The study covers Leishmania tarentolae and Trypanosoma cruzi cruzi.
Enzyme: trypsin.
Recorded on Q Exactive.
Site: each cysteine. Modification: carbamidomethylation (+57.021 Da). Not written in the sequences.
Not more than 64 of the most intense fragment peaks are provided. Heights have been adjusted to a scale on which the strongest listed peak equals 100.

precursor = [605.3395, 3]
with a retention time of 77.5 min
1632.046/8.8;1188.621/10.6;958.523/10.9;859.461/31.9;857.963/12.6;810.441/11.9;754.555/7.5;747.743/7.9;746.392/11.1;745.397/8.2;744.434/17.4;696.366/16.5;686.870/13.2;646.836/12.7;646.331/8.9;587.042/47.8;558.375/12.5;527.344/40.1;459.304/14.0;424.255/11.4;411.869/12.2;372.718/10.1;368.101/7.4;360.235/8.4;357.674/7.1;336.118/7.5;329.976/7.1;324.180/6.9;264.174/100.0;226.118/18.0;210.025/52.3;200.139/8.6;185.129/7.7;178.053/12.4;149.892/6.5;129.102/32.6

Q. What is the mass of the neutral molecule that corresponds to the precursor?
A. The value is 1812.997 Da, the product of (m/z − 1.00728) and 3.

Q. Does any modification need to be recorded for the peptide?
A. No, there is none to report.

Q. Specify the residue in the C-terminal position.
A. That is arginine (R).

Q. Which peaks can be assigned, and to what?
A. {"y3 +KGR": 360.235, "y4 +V": 459.304, "y5 +V": 558.375, "y7 +GE": 744.434, "y7 2+": 372.718, "y8 +D": 859.461, "y9 +V": 958.523, "y11 +ET": 1188.621, "y13 2+ +AI": 686.870, "b4-H2O": 424.255}

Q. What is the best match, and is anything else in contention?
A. AEKIAIETVDGEVVKGR (confidence 99%)